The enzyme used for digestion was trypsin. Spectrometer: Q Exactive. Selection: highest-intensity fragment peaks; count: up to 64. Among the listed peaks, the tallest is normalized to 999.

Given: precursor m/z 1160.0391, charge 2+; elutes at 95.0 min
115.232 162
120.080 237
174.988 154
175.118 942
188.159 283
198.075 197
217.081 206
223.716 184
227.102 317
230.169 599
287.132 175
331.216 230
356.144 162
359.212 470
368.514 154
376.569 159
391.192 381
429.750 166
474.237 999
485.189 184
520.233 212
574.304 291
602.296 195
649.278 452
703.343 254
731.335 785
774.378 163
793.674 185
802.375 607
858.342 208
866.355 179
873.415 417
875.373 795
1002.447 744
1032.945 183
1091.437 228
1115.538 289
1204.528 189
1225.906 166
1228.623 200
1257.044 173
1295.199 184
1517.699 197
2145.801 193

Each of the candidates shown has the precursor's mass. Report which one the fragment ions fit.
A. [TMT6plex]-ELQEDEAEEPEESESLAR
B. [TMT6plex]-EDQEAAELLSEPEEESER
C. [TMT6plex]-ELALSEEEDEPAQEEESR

B fits best.

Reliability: almost certain, 99%
Assignments:
y1	175.118
internal SE	217.081
internal EP	227.102
intact tag	230.169
y2-NH3	287.132
a1	331.216
internal EPE	356.144
b1	359.212
y3	391.192
b2	474.237
internal EPEE	485.189
y4	520.233
a3	574.304
b3	602.296
y5	649.278
a4	703.343
b4	731.335
a5	774.378
b5	802.375
y7-NH3	858.342
b6	873.415
y7	875.373
b7	1002.447
y9	1091.437
b8	1115.538
y10	1204.528
b9	1228.623
y13	1517.699